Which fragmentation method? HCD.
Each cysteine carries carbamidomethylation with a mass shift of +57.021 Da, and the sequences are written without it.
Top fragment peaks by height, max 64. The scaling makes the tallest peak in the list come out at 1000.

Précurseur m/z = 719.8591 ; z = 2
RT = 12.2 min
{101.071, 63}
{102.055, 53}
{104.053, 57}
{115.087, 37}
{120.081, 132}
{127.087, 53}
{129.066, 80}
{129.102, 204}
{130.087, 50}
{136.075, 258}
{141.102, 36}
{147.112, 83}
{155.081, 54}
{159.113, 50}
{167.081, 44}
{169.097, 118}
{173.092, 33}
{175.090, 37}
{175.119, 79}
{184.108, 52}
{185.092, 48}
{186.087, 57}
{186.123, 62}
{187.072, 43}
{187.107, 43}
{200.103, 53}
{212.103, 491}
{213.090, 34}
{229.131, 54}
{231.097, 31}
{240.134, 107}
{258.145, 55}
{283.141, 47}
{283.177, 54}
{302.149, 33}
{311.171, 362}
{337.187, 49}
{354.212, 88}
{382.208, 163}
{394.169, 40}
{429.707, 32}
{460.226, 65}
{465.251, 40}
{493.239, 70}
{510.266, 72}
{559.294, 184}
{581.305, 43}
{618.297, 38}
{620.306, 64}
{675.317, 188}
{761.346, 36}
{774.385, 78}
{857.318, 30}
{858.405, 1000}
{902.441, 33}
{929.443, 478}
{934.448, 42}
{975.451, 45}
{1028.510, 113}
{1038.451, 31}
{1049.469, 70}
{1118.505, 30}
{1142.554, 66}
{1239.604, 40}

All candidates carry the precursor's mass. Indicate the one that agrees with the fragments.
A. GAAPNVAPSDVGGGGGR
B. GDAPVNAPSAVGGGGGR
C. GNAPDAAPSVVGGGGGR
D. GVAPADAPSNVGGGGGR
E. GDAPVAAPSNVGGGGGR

Option A, GAAPNVAPSDVGGGGGR.

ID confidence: 0.90
Peak annotations:
a2	101.07
b2	129.07
int(AP-28)	141.10
int(PS-18)	167.08
int(AP)	169.10
y1	175.12
int(PN-28)	184.11
int(PS)	185.09
b3	200.10
int(PN)	212.10
int(AAP)	240.13
int(APN)	283.14
int(PNV)	311.17
int(APNV)	382.21
b5-17	394.17
y10^2+	429.71
y6	460.23
b6-17	493.24
b6	510.27
y7	559.29
b7	581.31
y14^2+	620.31
y9	761.35
y10	858.41
y11	929.44
y12	1028.51
y13	1142.55
y14	1239.60